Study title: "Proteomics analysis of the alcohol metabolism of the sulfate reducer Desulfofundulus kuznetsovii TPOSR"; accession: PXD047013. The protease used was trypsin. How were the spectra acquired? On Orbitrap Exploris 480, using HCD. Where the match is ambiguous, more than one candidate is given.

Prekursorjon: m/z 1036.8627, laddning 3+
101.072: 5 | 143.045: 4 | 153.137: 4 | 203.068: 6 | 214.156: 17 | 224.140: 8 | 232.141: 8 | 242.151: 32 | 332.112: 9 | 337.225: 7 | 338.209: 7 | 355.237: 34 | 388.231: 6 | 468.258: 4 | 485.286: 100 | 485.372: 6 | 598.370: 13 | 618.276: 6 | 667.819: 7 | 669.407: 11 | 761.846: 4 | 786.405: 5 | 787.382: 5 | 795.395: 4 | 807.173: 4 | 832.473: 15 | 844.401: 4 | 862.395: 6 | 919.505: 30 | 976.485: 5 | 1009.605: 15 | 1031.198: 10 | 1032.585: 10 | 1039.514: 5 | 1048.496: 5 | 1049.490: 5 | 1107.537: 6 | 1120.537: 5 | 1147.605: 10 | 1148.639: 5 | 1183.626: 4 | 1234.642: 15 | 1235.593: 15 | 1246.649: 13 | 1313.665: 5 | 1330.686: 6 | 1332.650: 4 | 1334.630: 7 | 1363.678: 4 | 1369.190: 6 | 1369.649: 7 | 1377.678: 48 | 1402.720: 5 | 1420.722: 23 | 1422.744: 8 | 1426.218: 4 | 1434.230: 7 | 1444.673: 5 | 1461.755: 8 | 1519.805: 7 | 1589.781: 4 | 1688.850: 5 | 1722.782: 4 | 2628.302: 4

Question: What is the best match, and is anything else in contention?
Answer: QLIPGDRFQQFMQVGESDLSYAIPGVGR
Conf.: very strong

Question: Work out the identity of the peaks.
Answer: 101.072 (a1); 203.068 (int SD); 214.156 (a2); 224.140 (b2-H2O); 232.141 (y2); 242.151 (b2); 332.112 (int ESD); 337.225 (b3-H2O); 338.209 (b3-NH3); 355.237 (b3); 388.231 (y4); 468.258 (y5-NH3); 485.286 (y5); 598.370 (y6); 669.407 (y7); 786.405 (b13-H2O²⁺); 795.395 (b13²⁺); 832.473 (y8); 919.505 (y9); 1031.198 (p-NH3³⁺); 1032.585 (y10); 1147.605 (y11); 1183.626 (b10); 1234.642 (y12); 1313.665 (b11-NH3); 1330.686 (b11); 1363.678 (y13); 1377.678 (y25²⁺); 1402.720 (y14-H2O); 1420.722 (y14); 1434.230 (y26²⁺); 1461.755 (b12); 1519.805 (y15); 1589.781 (b13); 1688.850 (b14)

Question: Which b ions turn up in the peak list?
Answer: b2, b3, b10, b11, b12, b13 and b14.

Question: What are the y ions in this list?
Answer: y2, y4, y5, y6, y7, y8, y9, y10, y11, y12, y13, y14, y15, y25 and y26.

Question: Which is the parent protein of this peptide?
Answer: PilT/PilU family type 4a pilus ATPase (GFC01_07595, A0A6N7IQ07, Desulfofundulus thermobenzoicus), residues 65 to 92; number of other genes with the same peptide: 1.

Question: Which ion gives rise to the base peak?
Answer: The peak at m/z 485.286 is assigned to y5, which represents the last 5 residues (PGVGR), charge 1+.